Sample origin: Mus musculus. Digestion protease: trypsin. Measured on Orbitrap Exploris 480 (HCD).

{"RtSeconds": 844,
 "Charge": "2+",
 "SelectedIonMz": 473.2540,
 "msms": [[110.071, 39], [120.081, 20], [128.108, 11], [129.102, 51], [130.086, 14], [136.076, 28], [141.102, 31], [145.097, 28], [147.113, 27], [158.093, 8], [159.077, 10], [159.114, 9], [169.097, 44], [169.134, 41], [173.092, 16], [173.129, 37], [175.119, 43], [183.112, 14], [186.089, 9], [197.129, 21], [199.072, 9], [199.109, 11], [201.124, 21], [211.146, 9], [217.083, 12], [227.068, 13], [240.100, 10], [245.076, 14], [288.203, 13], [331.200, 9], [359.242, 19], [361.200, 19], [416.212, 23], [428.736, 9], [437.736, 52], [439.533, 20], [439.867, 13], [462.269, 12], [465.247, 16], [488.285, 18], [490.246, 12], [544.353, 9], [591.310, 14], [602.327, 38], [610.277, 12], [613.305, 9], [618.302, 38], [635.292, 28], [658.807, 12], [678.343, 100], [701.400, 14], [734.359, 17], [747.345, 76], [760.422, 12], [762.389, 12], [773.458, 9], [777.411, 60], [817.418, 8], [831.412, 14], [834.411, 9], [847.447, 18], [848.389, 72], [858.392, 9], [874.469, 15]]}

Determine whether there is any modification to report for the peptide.
Nope.

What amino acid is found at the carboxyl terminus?
R, that is, arginine.

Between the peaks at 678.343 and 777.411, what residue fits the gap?
The peaks are 99.068 apart, matching valine (V) with residue mass 99.068.

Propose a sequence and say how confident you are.
APVSESLSR [confident]

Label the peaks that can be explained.
| m/z | ion |
|---|---|
| 175.119 | y1 |
| 462.269 | y4 |
| 591.310 | y5 |
| 678.343 | y6 |
| 777.411 | y7 |
| 874.469 | y8 |
| 437.736 | y8²⁺ |
| 169.097 | b2 |
| 158.093 | y1-NH3 |
| 141.102 | a2 |

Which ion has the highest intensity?
m/z 678.343, ion y6, the last 6 residues (SESLSR), charge 1+.

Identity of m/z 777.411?
m/z 777.411 is y7: the last 7 residues (VSESLSR), charge 1+.

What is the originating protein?
Zinc finger SWIM domain-containing protein 8 (Zswim8, Q3UHH1), residues 218 to 226.

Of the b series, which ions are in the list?
b2.